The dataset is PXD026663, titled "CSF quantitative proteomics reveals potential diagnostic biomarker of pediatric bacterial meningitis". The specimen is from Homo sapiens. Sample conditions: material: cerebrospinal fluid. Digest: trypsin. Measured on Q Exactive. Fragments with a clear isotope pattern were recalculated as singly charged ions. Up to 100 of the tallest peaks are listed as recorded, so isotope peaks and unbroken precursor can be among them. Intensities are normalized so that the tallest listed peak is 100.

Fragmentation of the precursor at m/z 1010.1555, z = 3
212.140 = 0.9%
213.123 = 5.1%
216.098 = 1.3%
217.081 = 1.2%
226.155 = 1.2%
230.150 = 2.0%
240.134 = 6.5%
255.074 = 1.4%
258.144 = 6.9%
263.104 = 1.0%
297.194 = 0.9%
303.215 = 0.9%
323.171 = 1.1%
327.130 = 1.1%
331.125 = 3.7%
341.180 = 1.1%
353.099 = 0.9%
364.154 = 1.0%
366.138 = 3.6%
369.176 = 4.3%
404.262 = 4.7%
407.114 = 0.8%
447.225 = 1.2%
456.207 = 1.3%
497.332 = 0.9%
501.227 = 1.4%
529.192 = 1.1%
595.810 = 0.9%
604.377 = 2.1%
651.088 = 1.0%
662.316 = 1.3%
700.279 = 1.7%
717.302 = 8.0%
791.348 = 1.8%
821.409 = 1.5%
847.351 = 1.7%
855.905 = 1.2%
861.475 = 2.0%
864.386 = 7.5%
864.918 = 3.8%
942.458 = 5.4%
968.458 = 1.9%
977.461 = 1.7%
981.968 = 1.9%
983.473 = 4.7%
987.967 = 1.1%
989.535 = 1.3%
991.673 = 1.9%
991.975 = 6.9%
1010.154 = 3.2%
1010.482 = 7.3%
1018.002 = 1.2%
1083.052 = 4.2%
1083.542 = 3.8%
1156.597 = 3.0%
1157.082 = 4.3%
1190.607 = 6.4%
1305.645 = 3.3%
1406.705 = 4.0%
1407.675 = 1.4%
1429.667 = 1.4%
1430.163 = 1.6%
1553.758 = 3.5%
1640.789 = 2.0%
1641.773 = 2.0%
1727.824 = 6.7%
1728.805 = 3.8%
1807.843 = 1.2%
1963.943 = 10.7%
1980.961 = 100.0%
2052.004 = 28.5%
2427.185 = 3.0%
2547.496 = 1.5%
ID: [Carbamidomethyl]-LSENTDFLAPGVSSFTDSNQQESITKR [85%]
PTMs: carbamidomethylation on the N-terminus
Elemental formula: C128H202N36O49
Error: +0.8 ppm
Explained intensity: 80%
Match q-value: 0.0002
Source protein: SPARC-like protein 1 (SPARCL1, Q14515)
Position in protein: 134-160
Residues whose order the peaks leave open: E3-N4, G11-V12, S18-N19, Q21-E22, S23-I24, K26-R27
Fragment assignments:
m/z 303.215: y2
m/z 404.262: y3
m/z 604.377: y5
m/z 861.475: y7
m/z 989.535: y8
m/z 1190.607: y10
m/z 595.810: y10++
m/z 1305.645: y11
m/z 1406.705: y12
m/z 1553.758: y13
m/z 1640.789: y14
m/z 1727.824: y15
m/z 942.458: y17++
m/z 1980.961: y18
m/z 2052.004: y19
m/z 1083.052: y20++
m/z 1156.597: y21++
m/z 2427.185: y22
m/z 1429.667: y26++
m/z 258.144: b2
m/z 501.227: b4
m/z 717.302: b6
m/z 864.386: b7
m/z 977.461: b8
m/z 855.905: y15-NH3++
m/z 1963.943: y18-NH3
m/z 981.968: y18-H2O++
m/z 1018.002: y19-NH3++
m/z 240.134: b2-H2O
m/z 369.176: b3-H2O
m/z 700.279: b6-NH3
m/z 847.351: b7-NH3
m/z 230.150: a2
m/z 1010.154: precursor+++
m/z 216.098: int(NT)
m/z 217.081: int(SE)
m/z 263.104: int(DF)
m/z 331.125: int(SEN)
m/z 341.180: int(PGVS)
m/z 447.225: int(DFLA)
m/z 1010.482: precursor+++ iso1
m/z 1430.163: y26++ iso1